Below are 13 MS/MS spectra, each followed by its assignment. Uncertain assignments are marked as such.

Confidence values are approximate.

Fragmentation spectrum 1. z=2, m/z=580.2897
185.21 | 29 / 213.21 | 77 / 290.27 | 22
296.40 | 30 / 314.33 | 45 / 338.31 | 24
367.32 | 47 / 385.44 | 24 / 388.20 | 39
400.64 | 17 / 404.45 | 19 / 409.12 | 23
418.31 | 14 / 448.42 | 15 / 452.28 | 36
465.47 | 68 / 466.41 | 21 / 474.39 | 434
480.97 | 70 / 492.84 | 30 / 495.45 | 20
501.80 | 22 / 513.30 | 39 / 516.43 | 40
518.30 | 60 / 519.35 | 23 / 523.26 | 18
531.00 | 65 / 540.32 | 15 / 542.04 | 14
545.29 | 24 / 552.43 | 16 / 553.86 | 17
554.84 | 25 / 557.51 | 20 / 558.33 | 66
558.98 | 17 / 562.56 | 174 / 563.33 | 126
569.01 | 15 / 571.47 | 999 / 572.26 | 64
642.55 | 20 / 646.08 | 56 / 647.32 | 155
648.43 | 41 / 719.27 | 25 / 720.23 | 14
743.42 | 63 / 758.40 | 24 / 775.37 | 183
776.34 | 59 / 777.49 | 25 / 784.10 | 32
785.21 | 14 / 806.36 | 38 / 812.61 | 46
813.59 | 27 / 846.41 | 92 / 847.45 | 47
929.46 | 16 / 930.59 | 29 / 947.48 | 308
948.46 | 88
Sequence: VLTAQENNDR (prob. 0.99)
Calculated monoisotopic mass: 1158.5629 Da; Backbone bonds with an ion: 6 of 9
Ions assigned:
m/z 290.27: y2+ +DR
m/z 518.30: y4+ +NN
m/z 647.32: y5+ +E
m/z 775.37: y6+ +Q
m/z 388.20: y6++
m/z 846.41: y7+ +A
m/z 947.48: y8+ +T
m/z 474.39: y8++
m/z 213.21: b2+ +VL
m/z 314.33: b3+ +T
m/z 385.44: b4+ +A
m/z 513.30: b5+ +Q
m/z 758.40: y6-NH3+
m/z 929.46: y8-H2O+
m/z 367.32: b4-H2O+
m/z 185.21: a2+
m/z 571.47: p-H2O++
m/z 519.35: y4+ iso1
m/z 648.43: y5+ iso1
m/z 776.34: y6+ iso1
m/z 847.45: y7+ iso1
m/z 948.46: y8+ iso1

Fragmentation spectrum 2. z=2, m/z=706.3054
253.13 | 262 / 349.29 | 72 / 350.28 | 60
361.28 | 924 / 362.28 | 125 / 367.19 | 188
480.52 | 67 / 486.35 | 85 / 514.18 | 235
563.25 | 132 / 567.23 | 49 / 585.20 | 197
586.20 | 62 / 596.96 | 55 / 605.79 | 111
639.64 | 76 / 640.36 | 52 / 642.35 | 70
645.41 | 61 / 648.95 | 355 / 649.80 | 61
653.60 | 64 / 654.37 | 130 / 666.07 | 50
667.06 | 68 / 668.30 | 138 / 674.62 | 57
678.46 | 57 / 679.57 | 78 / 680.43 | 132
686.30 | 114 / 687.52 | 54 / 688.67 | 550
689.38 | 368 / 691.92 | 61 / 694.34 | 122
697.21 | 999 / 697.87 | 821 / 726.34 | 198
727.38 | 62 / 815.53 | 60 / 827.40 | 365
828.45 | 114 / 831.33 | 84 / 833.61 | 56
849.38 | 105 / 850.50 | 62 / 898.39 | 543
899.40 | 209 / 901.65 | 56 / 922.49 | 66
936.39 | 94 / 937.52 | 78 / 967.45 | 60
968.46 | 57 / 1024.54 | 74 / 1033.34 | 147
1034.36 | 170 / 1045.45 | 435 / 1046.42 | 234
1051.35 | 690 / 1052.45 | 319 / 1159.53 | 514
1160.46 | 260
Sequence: DHNFATYSDWR (prob. 0.99)
Calculated monoisotopic mass: 1410.5953 Da; Backbone bonds with an ion: 9 of 10
Ions assigned:
m/z 361.28: y2+ +WR
m/z 563.25: y4+ +SD
m/z 726.34: y5+ +Y
m/z 827.40: y6+ +T
m/z 898.39: y7+ +A
m/z 1045.45: y8+ +F
m/z 1159.53: y9+ +N
m/z 648.95: y10++ +H
m/z 253.13: b2+ +DH
m/z 367.19: b3+ +N
m/z 514.18: b4+ +F
m/z 585.20: b5+ +A
m/z 686.30: b6+ +T
m/z 849.38: b7+ +Y
m/z 936.39: b8+ +S
m/z 1051.35: b9+ +D
m/z 567.23: b5-H2O+
m/z 668.30: b6-H2O+
m/z 831.33: b7-H2O+
m/z 1033.34: b9-H2O+
m/z 1034.36: b9-NH3+
m/z 697.21: p-H2O++
m/z 362.28: y2+ iso1
m/z 586.20: b5+ iso1
m/z 727.38: y5+ iso1
m/z 828.45: y6+ iso1
m/z 850.50: b7+ iso1
m/z 899.40: y7+ iso1
m/z 1046.42: y8+ iso1
m/z 1052.45: b9+ iso1
m/z 1160.46: y9+ iso1

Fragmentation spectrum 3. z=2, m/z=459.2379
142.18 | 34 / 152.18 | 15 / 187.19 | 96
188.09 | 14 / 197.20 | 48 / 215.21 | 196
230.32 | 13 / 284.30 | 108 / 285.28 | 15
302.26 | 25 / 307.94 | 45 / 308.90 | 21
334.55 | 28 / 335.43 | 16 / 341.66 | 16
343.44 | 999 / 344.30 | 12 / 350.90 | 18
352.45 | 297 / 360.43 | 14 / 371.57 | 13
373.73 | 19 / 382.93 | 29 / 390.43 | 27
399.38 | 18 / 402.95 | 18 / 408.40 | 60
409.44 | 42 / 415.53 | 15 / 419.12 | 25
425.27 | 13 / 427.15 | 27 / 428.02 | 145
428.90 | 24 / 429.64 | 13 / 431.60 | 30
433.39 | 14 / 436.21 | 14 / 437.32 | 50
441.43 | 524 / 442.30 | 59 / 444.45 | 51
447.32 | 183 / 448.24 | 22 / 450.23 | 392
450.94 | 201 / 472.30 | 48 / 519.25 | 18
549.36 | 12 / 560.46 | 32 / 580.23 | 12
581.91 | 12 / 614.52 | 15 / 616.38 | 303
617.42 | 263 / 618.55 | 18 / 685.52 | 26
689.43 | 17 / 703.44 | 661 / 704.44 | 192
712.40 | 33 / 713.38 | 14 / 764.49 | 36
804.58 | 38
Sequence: ITSPENTR (prob. 0.95)
Calculated monoisotopic mass: 916.4614 Da; Backbone bonds with an ion: 4 of 7
Ions assigned:
m/z 390.43: y3+ +NTR
m/z 616.38: y5+ +PE
m/z 703.44: y6+ +S
m/z 352.45: y6++
m/z 804.58: y7+ +T
m/z 215.21: b2+ +IT
m/z 302.26: b3+ +S
m/z 685.52: y6-H2O+
m/z 343.44: y6-H2O++
m/z 197.20: b2-H2O+
m/z 284.30: b3-H2O+
m/z 187.19: a2+
m/z 450.23: p-H2O++
m/z 704.44: y6+ iso1

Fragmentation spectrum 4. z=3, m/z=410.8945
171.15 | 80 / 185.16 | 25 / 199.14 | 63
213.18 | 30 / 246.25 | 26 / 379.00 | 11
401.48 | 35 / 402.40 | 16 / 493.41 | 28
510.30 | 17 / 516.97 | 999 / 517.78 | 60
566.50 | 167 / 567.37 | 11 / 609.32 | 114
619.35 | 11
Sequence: VVGNSGDKVEVK (prob. 0.90)
Calculated monoisotopic mass: 1229.6616 Da; Backbone bonds with an ion: 3 of 11
Ions assigned:
m/z 246.25: y2+ +VK
m/z 516.97: y10++
m/z 566.50: y11++ +V
m/z 199.14: b2+ +VV
m/z 493.41: b10++
m/z 171.15: a2+

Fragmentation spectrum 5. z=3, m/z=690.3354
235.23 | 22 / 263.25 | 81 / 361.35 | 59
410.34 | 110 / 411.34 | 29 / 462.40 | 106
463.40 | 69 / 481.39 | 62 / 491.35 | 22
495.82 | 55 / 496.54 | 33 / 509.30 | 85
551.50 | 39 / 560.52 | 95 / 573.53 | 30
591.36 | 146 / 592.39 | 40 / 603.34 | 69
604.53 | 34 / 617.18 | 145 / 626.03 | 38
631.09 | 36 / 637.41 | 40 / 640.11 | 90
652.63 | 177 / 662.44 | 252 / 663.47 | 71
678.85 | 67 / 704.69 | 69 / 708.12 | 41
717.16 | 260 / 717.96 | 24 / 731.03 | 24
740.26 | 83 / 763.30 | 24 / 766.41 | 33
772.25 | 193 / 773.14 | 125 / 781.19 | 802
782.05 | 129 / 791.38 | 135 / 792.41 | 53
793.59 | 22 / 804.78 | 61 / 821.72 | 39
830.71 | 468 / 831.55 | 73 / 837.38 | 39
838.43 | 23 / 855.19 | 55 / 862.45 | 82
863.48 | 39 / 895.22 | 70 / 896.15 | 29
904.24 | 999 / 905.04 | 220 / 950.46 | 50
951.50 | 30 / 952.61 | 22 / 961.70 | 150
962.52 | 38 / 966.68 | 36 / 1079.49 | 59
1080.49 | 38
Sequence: FDFVQEAIEKAEAETGER (prob. 0.99)
Calculated monoisotopic mass: 2067.9749 Da; Backbone bonds with an ion: 15 of 17
Ions assigned:
m/z 361.35: y3+ +GER
m/z 462.40: y4+ +T
m/z 591.36: y5+ +E
m/z 662.44: y6+ +A
m/z 791.38: y7+ +E
m/z 862.45: y8+ +A
m/z 495.82: y9++ +K
m/z 560.52: y10++ +E
m/z 617.18: y11++ +I
m/z 652.63: y12++ +A
m/z 717.16: y13++ +E
m/z 781.19: y14++ +Q
m/z 830.71: y15++ +V
m/z 904.24: y16++ +F
m/z 961.70: y17++ +D
m/z 263.25: b2+ +FD
m/z 410.34: b3+ +F
m/z 509.30: b4+ +V
m/z 637.41: b5+ +Q
m/z 766.41: b6+ +E
m/z 837.38: b7+ +A
m/z 640.11: b11++
m/z 740.26: b13++ +EA
m/z 855.19: b15++ +ET
m/z 491.35: b4-H2O+
m/z 235.23: a2+
m/z 481.39: a4+
m/z 411.34: b3+ iso1
m/z 592.39: y5+ iso1
m/z 663.47: y6+ iso1
m/z 792.41: y7+ iso1
m/z 838.43: b7+ iso1
m/z 863.48: y8+ iso1

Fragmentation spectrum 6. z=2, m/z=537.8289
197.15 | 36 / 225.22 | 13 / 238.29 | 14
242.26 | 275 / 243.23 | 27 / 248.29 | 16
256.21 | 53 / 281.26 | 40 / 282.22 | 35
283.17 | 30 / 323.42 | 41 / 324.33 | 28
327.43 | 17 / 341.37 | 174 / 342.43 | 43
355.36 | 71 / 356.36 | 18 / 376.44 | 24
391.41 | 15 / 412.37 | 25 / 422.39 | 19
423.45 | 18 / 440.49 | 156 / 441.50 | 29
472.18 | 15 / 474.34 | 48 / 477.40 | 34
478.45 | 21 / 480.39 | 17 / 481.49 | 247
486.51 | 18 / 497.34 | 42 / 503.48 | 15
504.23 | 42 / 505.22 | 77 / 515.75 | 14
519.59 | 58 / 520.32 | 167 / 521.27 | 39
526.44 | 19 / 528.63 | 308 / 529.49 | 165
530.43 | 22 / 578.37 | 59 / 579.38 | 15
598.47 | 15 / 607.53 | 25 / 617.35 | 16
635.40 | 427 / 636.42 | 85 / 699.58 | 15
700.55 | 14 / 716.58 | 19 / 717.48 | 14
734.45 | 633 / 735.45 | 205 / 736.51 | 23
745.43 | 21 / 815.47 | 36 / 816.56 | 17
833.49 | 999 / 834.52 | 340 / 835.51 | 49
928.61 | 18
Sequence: LKVVGTTGATK (prob. 0.99)
Calculated monoisotopic mass: 1073.6445 Da; Backbone bonds with an ion: 7 of 10
Ions assigned:
m/z 477.40: y5+
m/z 578.37: y6+ +T
m/z 635.40: y7+ +G
m/z 734.45: y8+ +V
m/z 833.49: y9+ +V
m/z 481.49: y10++ +K
m/z 242.26: b2+ +LK
m/z 341.37: b3+ +V
m/z 440.49: b4+ +V
m/z 497.34: b5+ +G
m/z 598.47: b6+ +T
m/z 928.61: b10+
m/z 815.47: y9-H2O+
m/z 323.42: b3-H2O+
m/z 412.37: a4+
m/z 528.63: p-H2O++
m/z 441.50: b4+ iso1
m/z 579.38: y6+ iso1
m/z 636.42: y7+ iso1
m/z 735.45: y8+ iso1
m/z 834.52: y9+ iso1

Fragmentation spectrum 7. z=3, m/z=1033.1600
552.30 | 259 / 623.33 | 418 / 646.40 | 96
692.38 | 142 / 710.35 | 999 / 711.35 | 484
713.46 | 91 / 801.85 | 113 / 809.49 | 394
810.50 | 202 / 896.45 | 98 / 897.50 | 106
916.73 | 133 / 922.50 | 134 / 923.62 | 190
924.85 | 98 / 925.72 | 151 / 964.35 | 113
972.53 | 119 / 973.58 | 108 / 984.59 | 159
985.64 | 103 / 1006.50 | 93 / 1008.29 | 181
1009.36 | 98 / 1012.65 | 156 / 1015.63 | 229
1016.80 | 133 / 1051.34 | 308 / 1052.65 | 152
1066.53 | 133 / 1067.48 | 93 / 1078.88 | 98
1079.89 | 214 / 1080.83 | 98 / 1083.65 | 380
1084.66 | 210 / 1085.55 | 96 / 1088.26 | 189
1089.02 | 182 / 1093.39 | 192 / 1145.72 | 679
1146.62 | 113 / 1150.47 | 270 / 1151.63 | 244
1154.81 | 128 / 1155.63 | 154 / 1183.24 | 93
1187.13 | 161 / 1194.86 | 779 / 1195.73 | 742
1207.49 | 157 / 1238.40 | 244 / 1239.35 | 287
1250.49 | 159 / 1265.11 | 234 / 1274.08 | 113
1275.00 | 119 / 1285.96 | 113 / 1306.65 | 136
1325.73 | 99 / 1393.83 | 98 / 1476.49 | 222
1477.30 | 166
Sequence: LTNEDILNAVADM(ox)SVMDVVELVSAM(ox)EEK (prob. 0.75) / LTNEDILNAVADMSVM(ox)DVVELVSAM(ox)EEK (prob. 0.15)
The fragments leave the site open.
Ions assigned for the leading candidate:
m/z 552.30: y4+
m/z 623.33: y5+ +A
m/z 710.35: y6+ +S
m/z 809.49: y7+ +V
m/z 922.50: y8+ +L
m/z 972.53: y17++
m/z 1008.29: y18++ +A
m/z 1093.39: y20++ +AV
m/z 984.59: b9+
m/z 1083.65: b10+ +V
m/z 801.85: b15++
m/z 1194.86: b22++
m/z 1238.40: b23++ +S
m/z 1476.49: b27++
m/z 692.38: y6-H2O+
m/z 896.45: b8-NH3+
m/z 1150.47: y10+ or y21++
m/z 711.35: y6+ iso1
m/z 810.50: y7+ iso1
m/z 985.64: b9+ iso1
m/z 1084.66: b10+ iso1

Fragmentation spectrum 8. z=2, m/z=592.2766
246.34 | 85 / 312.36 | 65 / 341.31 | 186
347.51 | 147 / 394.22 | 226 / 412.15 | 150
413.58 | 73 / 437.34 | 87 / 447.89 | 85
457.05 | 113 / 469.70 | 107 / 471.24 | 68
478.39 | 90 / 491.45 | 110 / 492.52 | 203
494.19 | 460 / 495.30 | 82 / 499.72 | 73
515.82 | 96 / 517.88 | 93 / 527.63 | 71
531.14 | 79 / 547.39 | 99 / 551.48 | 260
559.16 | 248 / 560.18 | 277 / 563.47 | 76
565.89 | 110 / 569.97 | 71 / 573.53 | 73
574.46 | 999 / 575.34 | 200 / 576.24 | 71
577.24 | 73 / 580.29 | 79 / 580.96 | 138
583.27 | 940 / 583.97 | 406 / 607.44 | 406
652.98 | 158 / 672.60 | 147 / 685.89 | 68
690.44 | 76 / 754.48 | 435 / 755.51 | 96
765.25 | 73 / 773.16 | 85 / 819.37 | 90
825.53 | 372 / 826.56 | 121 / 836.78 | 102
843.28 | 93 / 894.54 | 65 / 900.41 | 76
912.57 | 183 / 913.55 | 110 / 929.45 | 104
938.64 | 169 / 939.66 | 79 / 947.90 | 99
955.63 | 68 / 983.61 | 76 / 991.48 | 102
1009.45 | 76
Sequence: EAASAM(ox)IM(ox)TAR (prob. 0.99)
Calculated monoisotopic mass: 1182.5373 Da; Backbone bonds with an ion: 8 of 10
Ions assigned:
m/z 246.34: y2+ +AR
m/z 494.19: y4+ +M(ox)T
m/z 607.44: y5+ +I
m/z 754.48: y6+ +M(ox)
m/z 825.53: y7+ +A
m/z 912.57: y8+ +S
m/z 457.05: y8++
m/z 983.61: y9+ +A
m/z 492.52: y9++
m/z 577.24: b6+
m/z 690.44: b7+ +I
m/z 938.64: b9+ +M(ox)T
m/z 1009.45: b10+ +A
m/z 894.54: y8-H2O+
m/z 341.31: b4-H2O+
m/z 819.37: b8-H2O+
m/z 991.48: b10-H2O+
m/z 583.27: p-H2O++
m/z 495.30: y4+ iso1
m/z 755.51: y6+ iso1
m/z 826.56: y7+ iso1
m/z 913.55: y8+ iso1
m/z 939.66: b9+ iso1

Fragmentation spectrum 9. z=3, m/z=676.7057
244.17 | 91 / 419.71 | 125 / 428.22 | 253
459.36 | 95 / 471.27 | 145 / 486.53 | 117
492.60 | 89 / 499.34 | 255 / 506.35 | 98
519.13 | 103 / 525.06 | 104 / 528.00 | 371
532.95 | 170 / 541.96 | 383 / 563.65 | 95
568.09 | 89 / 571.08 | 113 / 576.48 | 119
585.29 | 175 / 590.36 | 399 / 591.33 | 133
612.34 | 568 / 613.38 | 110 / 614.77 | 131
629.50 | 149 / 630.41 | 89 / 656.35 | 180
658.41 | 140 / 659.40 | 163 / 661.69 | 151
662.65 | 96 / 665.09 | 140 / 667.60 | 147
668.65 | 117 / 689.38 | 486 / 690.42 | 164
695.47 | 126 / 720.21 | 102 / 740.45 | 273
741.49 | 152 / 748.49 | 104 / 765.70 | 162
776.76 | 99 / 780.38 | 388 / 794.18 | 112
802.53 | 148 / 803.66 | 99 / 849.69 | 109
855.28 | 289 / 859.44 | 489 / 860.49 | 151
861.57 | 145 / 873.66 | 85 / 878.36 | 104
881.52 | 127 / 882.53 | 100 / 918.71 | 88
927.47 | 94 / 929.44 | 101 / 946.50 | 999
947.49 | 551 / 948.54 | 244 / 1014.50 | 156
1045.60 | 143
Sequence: VRNELKDQVSGLVMQGVR (prob. 0.99)
Calculated monoisotopic mass: 2027.0946 Da; Backbone bonds with an ion: 13 of 17
Ions assigned:
m/z 459.36: y4+
m/z 590.36: y5+ +M
m/z 689.38: y6+ +V
m/z 802.53: y7+ +L
m/z 859.44: y8+ +G
m/z 946.50: y9+ +S
m/z 1045.60: y10+ +V
m/z 765.70: y14++
m/z 499.34: b4+
m/z 612.34: b5+ +L
m/z 740.45: b6+ +K
m/z 428.22: b7++ +D
m/z 541.96: b9++ +QV
m/z 585.29: b10++ +S
m/z 849.69: b15++
m/z 927.47: b17++ +GV
m/z 532.95: b9-H2O++
m/z 576.48: b10-H2O++
m/z 471.27: a4+
m/z 591.33: y5+ iso1
m/z 613.38: b5+ iso1
m/z 690.42: y6+ iso1
m/z 741.49: b6+ iso1
m/z 803.66: y7+ iso1
m/z 860.49: y8+ iso1
m/z 947.49: y9+ iso1

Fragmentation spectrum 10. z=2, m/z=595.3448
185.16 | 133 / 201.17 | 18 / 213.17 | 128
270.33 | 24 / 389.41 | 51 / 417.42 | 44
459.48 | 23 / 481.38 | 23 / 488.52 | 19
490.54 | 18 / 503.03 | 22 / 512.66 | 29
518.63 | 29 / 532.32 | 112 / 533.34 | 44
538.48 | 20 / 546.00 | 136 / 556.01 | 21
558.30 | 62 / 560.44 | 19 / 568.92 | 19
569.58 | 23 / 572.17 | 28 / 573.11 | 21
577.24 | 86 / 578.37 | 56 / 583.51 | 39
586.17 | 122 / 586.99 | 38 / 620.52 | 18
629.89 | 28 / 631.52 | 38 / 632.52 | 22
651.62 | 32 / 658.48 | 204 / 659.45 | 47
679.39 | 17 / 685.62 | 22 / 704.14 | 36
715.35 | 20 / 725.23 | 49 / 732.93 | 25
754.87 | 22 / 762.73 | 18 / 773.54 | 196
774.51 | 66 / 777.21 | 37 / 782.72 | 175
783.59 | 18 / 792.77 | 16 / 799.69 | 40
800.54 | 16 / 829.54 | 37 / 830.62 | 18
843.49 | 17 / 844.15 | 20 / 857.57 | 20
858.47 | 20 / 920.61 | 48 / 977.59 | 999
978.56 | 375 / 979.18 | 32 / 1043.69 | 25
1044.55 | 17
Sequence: VIGFDPSITIK (prob. 0.99)
Calculated monoisotopic mass: 1188.6754 Da; Backbone bonds with an ion: 7 of 10
Ions assigned:
m/z 658.48: y6+
m/z 773.54: y7+ +D
m/z 920.61: y8+ +F
m/z 977.59: y9+ +G
m/z 546.00: y10++ +I
m/z 213.17: b2+ +VI
m/z 270.33: b3+ +G
m/z 417.42: b4+ +F
m/z 532.32: b5+ +D
m/z 829.54: b8+ +PSI
m/z 1043.69: b10+ +TI
m/z 185.16: a2+
m/z 389.41: a4+
m/z 586.17: p-H2O++
m/z 533.34: b5+ iso1
m/z 659.45: y6+ iso1
m/z 774.51: y7+ iso1
m/z 830.62: b8+ iso1
m/z 978.56: y9+ iso1
m/z 1044.55: b10+ iso1

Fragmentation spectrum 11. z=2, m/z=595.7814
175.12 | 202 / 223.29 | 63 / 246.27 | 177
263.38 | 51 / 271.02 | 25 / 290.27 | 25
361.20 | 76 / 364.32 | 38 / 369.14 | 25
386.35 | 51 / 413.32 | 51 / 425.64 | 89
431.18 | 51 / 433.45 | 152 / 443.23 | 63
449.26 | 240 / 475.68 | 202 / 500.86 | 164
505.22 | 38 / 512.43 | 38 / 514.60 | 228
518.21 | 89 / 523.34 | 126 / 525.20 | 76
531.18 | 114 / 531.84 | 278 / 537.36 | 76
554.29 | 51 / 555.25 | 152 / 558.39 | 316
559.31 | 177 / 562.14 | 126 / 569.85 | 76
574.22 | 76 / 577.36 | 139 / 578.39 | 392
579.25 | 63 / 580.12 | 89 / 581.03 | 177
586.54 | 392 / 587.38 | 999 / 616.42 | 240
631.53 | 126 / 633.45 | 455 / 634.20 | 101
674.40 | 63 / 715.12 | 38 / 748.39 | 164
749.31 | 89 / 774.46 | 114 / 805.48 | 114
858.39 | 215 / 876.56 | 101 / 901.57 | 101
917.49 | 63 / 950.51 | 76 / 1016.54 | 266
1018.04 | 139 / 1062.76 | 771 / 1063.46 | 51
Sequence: KWQDQSGADR (prob. 0.99)
Calculated monoisotopic mass: 1189.5476 Da; Backbone bonds with an ion: 8 of 9
Ions assigned:
m/z 175.12: y1+ +R
m/z 290.27: y2+ +D
m/z 361.20: y3+ +A
m/z 505.22: y5+ +SG
m/z 633.45: y6+ +Q
m/z 748.39: y7+ +D
m/z 876.56: y8+ +Q
m/z 1062.76: y9+ +W
m/z 531.84: y9++
m/z 443.23: b3+ +KWQ
m/z 558.39: b4+ +D
m/z 901.57: b8+
m/z 1016.54: b9+ +D
m/z 616.42: y6-NH3+
m/z 586.54: p-H2O++
m/z 749.31: y7+ iso1

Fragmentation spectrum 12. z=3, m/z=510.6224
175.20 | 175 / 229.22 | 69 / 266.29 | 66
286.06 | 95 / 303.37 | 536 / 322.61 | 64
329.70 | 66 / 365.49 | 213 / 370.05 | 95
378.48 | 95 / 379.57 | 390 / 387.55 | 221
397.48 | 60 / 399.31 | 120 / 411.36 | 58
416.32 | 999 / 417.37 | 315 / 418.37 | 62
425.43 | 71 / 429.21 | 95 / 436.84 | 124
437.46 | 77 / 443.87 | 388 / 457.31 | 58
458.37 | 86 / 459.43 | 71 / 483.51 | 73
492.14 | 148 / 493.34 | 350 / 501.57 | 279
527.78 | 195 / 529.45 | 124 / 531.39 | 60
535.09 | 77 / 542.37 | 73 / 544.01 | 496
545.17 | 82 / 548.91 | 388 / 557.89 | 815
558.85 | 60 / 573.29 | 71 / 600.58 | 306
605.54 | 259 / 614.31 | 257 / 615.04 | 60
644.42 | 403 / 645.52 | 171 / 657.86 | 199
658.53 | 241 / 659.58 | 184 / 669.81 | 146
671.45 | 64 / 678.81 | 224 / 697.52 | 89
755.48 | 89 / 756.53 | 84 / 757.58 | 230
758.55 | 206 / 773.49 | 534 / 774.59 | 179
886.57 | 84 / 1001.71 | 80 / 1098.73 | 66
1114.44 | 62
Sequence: SKLESLVEDLIQR (prob. 0.99)
Calculated monoisotopic mass: 1528.8461 Da; Backbone bonds with an ion: 10 of 12
Ions assigned:
m/z 175.20: y1+ +R
m/z 303.37: y2+ +Q
m/z 416.32: y3+ +I
m/z 529.45: y4+ +L
m/z 644.42: y5+ +D
m/z 773.49: y6+ +E
m/z 387.55: y6++
m/z 436.84: y7++ +V
m/z 493.34: y8++ +L
m/z 657.86: y11++ +LES
m/z 458.37: b4+
m/z 329.70: b6++ +SL
m/z 757.58: b7+ +V
m/z 379.57: b7++
m/z 886.57: b8+ +E
m/z 443.87: b8++
m/z 1001.71: b9+ +D
m/z 501.57: b9++
m/z 557.89: b10++ +L
m/z 614.31: b11++ +I
m/z 678.81: b12++ +Q
m/z 399.31: y3-NH3+
m/z 755.48: y6-H2O+
m/z 378.48: y6-H2O++
m/z 548.91: b10-H2O++
m/z 605.54: b11-H2O++
m/z 417.37: y3+ iso1
m/z 645.52: y5+ iso1
m/z 774.59: y6+ iso1

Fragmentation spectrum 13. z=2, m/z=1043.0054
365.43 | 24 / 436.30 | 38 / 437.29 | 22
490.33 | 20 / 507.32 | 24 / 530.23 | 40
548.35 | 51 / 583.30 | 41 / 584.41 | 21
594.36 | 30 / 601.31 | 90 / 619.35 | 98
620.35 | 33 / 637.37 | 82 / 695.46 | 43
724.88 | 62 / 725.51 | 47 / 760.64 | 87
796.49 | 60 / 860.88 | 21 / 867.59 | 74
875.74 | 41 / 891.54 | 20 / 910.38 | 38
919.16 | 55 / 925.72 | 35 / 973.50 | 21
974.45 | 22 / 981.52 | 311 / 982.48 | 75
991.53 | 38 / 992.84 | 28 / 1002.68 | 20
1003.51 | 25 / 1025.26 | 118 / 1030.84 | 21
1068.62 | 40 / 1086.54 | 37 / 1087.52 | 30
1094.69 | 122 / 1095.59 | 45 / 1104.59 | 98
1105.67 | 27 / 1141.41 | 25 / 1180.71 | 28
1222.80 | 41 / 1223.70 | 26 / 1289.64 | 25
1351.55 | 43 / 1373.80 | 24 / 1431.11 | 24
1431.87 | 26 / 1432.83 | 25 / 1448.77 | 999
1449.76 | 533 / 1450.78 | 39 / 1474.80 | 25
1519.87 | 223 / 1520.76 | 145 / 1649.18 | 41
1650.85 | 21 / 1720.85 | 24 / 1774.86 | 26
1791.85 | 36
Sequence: TFSTEAPEQINATTSAAAFK (prob. 0.99)
Calculated monoisotopic mass: 2084.0062 Da; Backbone bonds with an ion: 15 of 19
Ions assigned:
m/z 365.43: y3+ +AFK
m/z 436.30: y4+ +A
m/z 507.32: y5+ +A
m/z 594.36: y6+ +S
m/z 695.46: y7+ +T
m/z 796.49: y8+ +T
m/z 867.59: y9+ +A
m/z 981.52: y10+ +N
m/z 1094.69: y11+ +I
m/z 1222.80: y12+ +Q
m/z 1448.77: y14+ +PE
m/z 1519.87: y15+ +A
m/z 760.64: y15++
m/z 919.16: y18++ +STE
m/z 437.29: b4+
m/z 637.37: b6+ +EA
m/z 991.53: b9+ +PEQ
m/z 1104.59: b10+ +I
m/z 1289.64: b12+ +NA
m/z 1720.85: b17+
m/z 1791.85: b18+ +A
m/z 490.33: y5-NH3+
m/z 1431.87: y14-NH3+
m/z 548.35: b5-H2O+
m/z 619.35: b6-H2O+
m/z 973.50: b9-H2O+
m/z 974.45: b9-NH3+
m/z 1086.54: b10-H2O+
m/z 1373.80: b13-NH3+
m/z 1474.80: b14-NH3+
m/z 1774.86: b18-NH3+
m/z 982.48: y10+ iso1
m/z 1095.59: y11+ iso1
m/z 1105.67: b10+ iso1
m/z 1223.70: y12+ iso1
m/z 1432.83: y14-NH3+ iso1
m/z 1449.76: y14+ iso1
m/z 1520.76: y15+ iso1

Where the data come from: The study's record names Bathymodiolus thermophilus and Bathymodiolus azoricus. Experimental condition: material: gill tissue. Protein cleavage by trypsin. Expect fragment mass errors of up to 0.5 m/z.